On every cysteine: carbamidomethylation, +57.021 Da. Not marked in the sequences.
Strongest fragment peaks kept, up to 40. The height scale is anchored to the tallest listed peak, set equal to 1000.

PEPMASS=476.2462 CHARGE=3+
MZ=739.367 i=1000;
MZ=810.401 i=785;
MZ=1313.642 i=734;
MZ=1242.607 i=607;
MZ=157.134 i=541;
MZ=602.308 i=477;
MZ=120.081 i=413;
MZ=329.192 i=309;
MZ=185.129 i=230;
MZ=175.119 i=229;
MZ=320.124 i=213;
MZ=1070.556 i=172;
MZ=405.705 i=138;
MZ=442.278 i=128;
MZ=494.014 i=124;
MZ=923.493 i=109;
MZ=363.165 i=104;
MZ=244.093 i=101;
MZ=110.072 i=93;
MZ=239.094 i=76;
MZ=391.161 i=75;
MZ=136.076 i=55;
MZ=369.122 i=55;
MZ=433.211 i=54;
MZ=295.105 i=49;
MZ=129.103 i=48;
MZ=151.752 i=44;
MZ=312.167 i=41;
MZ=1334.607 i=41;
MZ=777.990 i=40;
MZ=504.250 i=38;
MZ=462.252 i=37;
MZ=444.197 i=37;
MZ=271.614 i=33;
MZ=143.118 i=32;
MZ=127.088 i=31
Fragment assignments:
175.119 → y1
329.192 → y3
442.278 → y4
602.308 → y5
739.367 → y6
810.401 → y7
405.705 → y7^2
923.493 → y8
462.252 → y8^2
1070.556 → y9
1242.607 → y11
1313.642 → y12
185.129 → b2
504.250 → b5
312.167 → y3-NH3
157.134 → a2
244.093 → int(AGD)
320.124 → int(GDF)
391.161 → int(AGDF)
433.211 → int(GDFI)
110.072 → immonium H
120.081 → immonium F
Proposed peptides:
1. LAGDFIAHCLPGR: confident
PTMs: only the fixed ones
Molecular formula: C63H99N19O17S
Explained intensity: 89%
Backbone bonds with an ion: 10 of 12
From protein: Aromatic-amino-acid aminotransferase (phhC, P43336)
Protein positions: 111-123
Organism: Pseudomonas aeruginosa
Precursor neutral mass: 1425.717 Da
Order not fixed by the main ion series: G3-D4, P11-G12

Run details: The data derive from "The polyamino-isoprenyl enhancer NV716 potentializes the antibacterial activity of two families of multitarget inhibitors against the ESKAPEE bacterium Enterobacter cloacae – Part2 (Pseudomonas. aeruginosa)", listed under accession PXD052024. The sample was obtained from Pseudomonas aeruginosa BWHPSA046. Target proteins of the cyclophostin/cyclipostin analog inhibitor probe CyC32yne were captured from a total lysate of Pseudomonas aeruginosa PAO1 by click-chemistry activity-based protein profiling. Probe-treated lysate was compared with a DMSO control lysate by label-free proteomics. Sample conditions: strain: PAO1; material: total cell lysate; extract: streptavidin enrichment of desthiobiotin-clicked proteins. Digestion protease: trypsin. The spectra were recorded on Q Exactive Plus. Peaks come from MaxQuant's processed lists, in which most multiply charged fragments are given as 1+.